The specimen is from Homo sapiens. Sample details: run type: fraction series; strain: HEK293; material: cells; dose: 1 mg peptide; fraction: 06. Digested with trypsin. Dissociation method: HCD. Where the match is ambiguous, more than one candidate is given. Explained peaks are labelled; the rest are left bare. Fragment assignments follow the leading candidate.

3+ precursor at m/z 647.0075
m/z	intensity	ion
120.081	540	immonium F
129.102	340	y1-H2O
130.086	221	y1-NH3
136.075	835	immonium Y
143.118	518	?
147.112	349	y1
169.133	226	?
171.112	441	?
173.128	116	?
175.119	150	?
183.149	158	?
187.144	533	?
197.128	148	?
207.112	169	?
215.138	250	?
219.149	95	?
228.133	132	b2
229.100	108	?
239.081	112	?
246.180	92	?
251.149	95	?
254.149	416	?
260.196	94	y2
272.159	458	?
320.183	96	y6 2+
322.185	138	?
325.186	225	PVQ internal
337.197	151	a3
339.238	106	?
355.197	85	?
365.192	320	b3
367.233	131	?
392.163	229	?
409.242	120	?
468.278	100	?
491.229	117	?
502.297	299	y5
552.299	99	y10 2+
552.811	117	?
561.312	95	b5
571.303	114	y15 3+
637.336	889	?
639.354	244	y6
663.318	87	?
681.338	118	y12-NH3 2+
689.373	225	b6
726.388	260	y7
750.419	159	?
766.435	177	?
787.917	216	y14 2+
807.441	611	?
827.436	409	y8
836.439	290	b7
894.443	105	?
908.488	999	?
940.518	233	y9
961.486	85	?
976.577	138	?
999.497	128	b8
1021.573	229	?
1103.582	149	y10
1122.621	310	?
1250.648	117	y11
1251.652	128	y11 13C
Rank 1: [+43.0058]-ALHPVQFYLTSHGGQLK
Probability: 0.99
Molecular formula: C89H135N25O24
Calculated monoisotopic mass: 1938.0112 Da
Mass error: -5.4 ppm
Intensity explained: 42%
Cleavages seen: 12 of 16